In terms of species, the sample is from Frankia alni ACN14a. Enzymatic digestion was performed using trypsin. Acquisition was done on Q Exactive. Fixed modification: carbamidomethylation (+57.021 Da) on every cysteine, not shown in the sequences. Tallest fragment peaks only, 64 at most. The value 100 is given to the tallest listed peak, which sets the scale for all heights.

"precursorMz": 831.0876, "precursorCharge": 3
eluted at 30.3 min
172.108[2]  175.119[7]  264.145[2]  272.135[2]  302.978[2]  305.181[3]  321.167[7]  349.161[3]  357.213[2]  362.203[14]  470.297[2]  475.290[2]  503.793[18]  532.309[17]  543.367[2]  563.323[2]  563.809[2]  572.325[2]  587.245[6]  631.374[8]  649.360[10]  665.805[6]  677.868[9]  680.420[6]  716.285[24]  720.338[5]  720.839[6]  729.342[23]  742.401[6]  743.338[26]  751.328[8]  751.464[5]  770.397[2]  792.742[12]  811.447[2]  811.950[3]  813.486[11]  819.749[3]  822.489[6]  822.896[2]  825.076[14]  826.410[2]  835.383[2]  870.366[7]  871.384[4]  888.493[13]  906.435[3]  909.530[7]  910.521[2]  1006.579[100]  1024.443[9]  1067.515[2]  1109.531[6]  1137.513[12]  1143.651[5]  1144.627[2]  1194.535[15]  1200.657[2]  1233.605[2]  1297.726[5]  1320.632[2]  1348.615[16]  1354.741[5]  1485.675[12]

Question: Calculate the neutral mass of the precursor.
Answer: 2490.241 Da, the result of (m/z minus 1.00728) times 3.

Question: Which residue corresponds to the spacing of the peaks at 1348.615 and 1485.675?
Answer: It works out to 137.060, which fits histidine (H) (residue mass 137.059).

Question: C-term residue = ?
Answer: The residue is arginine (R).

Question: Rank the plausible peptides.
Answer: DRGEEEPGPGLGPGHPSAAHALLAR [confident]

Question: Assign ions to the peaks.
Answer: 175.119 y1; 543.367 y5; 680.420 y6; 751.464 y7; 822.489 y8; 909.530 y9; 1006.579 y10; 503.793 y10 2+; 1143.651 y11; 572.325 y11 2+; 1200.657 y12; 1297.726 y13; 649.360 y13 2+; 1354.741 y14; 677.868 y14 2+; 811.447 y17 2+; 888.493 y19 2+; 792.742 y24 3+; 272.135 b2; 587.245 b5; 716.285 b6; 870.366 b8; 1024.443 b10; 1137.513 b11; 1194.535 b12; 1348.615 b14; 1485.675 b15; 743.338 b15 2+; 835.383 b17 2+; 906.435 b19 2+; 563.323 y11-H2O 2+; 563.809 y11-NH3 2+; 665.805 b14-H2O 2+; 1109.531 a11; 825.076 parent-H2O 3+; 349.161 internal GPGH; 811.950 y17 2+ 13C